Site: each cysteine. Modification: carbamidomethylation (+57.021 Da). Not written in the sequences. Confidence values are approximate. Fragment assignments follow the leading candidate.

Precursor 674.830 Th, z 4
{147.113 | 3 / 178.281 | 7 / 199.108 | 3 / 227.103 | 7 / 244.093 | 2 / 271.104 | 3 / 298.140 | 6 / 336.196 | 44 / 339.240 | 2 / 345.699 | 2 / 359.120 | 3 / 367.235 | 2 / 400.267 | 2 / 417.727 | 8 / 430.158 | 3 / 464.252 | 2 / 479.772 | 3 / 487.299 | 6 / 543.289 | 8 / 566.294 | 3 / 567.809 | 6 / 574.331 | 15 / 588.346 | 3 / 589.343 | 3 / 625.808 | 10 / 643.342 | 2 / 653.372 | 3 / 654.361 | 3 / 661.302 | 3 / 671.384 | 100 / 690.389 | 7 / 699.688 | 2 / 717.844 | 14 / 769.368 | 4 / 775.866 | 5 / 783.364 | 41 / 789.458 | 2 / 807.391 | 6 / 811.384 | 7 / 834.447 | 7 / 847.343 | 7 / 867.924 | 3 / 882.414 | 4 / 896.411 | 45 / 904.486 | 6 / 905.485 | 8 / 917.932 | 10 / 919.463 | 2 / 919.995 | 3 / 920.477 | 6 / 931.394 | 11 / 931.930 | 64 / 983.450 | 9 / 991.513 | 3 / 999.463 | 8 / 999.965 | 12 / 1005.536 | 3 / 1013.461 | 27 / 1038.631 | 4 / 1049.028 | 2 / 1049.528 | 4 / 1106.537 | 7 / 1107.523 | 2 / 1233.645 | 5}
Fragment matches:
147.11 → y1
400.27 → y3
487.30 → y4
574.33 → y5
671.38 → y6
336.20 → y6(2+)
834.45 → y7
417.73 → y7(2+)
905.49 → y8
566.29 → y10(2+)
931.39 → b8
661.30 → b11(2+)
717.84 → b12(2+)
783.36 → b13(2+)
896.41 → b15(2+)
931.93 → b16(2+)
1013.46 → b17(2+)
653.37 → y6-H2O
654.36 → y6-NH3
199.11 → int PE-CO
227.10 → int PE
244.09 → int EN
298.14 → int PEA
Likeliest peptide: TRPSENMDSRFLMPEAYPSSPRK
Estimated confidence: confident
Mods: none | Formula: C115H182N34O37S2 | Matched intensity: 69% | Backbone bonds with an ion: 11 of 22 | Species: Homo sapiens | Residues whose order the peaks leave open: T1-D8, S9-F11, P14-E15, P21-R22

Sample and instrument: Species in the dataset: Homo sapiens and Mus musculus. Sample details: genotype: JMJD5 wild type. Proteins were proteolysed with trypsin. Instrument: Orbitrap Fusion Lumos (fragmentation by HCD).